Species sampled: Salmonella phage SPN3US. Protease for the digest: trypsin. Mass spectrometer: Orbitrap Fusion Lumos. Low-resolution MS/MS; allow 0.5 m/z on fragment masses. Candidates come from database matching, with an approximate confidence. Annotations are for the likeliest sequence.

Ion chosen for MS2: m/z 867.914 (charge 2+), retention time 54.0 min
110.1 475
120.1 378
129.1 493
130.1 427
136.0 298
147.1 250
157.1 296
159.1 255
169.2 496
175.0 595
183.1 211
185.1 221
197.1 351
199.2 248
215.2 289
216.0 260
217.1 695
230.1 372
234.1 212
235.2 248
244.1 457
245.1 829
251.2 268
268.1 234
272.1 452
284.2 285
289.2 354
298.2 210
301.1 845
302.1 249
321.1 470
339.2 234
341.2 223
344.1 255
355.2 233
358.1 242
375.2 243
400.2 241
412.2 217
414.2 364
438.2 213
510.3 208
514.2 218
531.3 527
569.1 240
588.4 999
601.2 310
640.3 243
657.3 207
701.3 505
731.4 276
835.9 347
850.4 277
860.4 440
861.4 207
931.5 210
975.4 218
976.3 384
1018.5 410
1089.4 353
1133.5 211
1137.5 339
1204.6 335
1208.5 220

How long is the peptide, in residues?
Peptide length = 17 residues.

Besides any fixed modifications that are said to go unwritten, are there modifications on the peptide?
No, none to report.

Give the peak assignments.
  147.1 y1
  234.1 y2
  321.1 y3
  588.4 y6
  701.3 y7
  931.5 y9
  1018.5 y10
  1089.4 y11
  1204.6 y12
  157.1 b2
  272.1 b3
  400.2 b4
  514.2 b5-17
  244.1 a3
  129.1 a2 or y1-18
  531.3 y5 or b5

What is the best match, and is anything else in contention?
{"VGDQMDASTELGPLSSK": "99%"}

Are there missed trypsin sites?
There are none.